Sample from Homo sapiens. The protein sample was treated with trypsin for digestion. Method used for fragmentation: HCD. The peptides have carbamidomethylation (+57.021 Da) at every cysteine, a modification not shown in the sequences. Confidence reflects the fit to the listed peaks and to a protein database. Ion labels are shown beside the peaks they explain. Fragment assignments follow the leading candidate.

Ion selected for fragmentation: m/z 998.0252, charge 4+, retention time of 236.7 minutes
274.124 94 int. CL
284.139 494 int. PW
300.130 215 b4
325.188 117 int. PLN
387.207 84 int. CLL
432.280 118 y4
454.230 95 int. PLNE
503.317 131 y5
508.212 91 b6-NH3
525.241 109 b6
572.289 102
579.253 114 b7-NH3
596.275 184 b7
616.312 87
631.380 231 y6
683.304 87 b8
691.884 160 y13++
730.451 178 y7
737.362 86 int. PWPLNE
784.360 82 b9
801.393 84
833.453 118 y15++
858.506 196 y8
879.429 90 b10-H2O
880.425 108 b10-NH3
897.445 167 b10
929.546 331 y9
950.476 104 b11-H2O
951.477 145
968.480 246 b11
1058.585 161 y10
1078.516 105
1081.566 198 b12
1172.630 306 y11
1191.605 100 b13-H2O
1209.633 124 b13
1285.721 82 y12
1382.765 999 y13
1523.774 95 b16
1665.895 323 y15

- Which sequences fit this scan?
  GAGNPQASTLALQSNITQCLLGQPWPLNEAQVQASVVK
Confidence: almost certain